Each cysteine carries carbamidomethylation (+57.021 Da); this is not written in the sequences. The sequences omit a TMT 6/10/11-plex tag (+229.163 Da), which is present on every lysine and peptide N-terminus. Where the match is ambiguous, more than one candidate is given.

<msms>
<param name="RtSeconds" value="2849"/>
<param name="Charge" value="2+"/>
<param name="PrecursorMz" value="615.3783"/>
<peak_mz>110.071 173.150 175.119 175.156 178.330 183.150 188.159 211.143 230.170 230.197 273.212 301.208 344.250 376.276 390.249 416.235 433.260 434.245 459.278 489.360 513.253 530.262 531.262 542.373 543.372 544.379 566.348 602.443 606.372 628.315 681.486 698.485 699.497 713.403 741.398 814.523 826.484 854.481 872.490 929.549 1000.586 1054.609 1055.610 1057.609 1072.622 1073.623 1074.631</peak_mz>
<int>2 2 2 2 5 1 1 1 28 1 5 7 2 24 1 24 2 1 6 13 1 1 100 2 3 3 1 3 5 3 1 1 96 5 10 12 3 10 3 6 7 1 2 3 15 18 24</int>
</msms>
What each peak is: 531.262 = b3 | 699.497 = y4 | 230.170 = cleaved tag | 376.276 = y1 | 416.235 = b2 | 489.360 = y2 | 814.523 = y5 | 741.398 = b5 | 854.481 = b6 | 301.208 = b1 | 929.549 = y6 | 273.212 = a1 | 606.372 = parent-18(2+) | 713.403 = a5 | 602.443 = y3 | 826.484 = a6 | 628.315 = b4 | 513.253 = b3-18 | 681.486 = y4-18 | 183.150 = internal PL-28 | 211.143 = internal PL
Best match: ADDPLLK (0.85); alternatively ADDPIIK (0.10)
PTMs: only the fixed ones
Theoretical neutral mass: 1228.7433 Da
Mass error: -1.0 ppm
Intensity explained: 76%
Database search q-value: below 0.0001
Precursor neutral mass: 1228.742 Da

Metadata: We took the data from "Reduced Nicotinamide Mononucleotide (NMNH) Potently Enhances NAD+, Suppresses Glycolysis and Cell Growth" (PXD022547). The sample was prepared from Homo sapiens. Sample conditions: material: cultured cells. Proteolysis: trypsin. Instrument used: Orbitrap Fusion Lumos. Fragmentation used: HCD.